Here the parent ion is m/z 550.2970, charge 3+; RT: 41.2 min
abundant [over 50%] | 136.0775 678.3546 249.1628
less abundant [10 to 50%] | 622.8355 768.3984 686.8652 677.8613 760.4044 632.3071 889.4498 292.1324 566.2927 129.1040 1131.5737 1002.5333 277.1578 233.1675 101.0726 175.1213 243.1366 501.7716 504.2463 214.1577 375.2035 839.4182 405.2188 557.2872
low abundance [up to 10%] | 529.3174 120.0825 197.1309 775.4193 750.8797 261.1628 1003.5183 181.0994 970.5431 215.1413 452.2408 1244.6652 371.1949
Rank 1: LYQLELEKQEAER 0.99
Modified residues: none
Elemental formula: C72H117N19O25
Theoretical neutral mass: 1647.8468 Da
Precursor error: +13.6 ppm
Matched intensity: 83%
Bonds covered: 11 of 12
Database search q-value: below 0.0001
Neutral mass: 1647.869 Da
Residues whose order the peaks leave open: A11-E12
Matched peaks:
101.0726  imm Q
136.0775  imm Y
175.1213  y1
215.1413  internal LE-CO
243.1366  internal LE
249.1628  a2
277.1578  b2
292.1324  internal YQ
371.1949  internal QLE
375.2035  y3
405.2188  b3
501.7716  y8²⁺
504.2463  y4
557.2872  y9-H2O²⁺
566.2927  y9²⁺
622.8355  y10²⁺
632.3071  y5
677.8613  y11-H2O²⁺
678.3546  y11-NH3²⁺
686.8652  y11²⁺
760.4044  y6
768.3984  y12²⁺
889.4498  y7
1002.5333  y8
1131.5737  y9
1244.6652  y10

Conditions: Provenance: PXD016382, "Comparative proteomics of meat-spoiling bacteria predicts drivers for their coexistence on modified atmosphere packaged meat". Recorded for this sample: material: bacterial cells; medium: meat simulation medium; time: exponential growth phase. Proteins were proteolysed with trypsin. The spectra come from Q Exactive HF-X, and fragmentation was by HCD.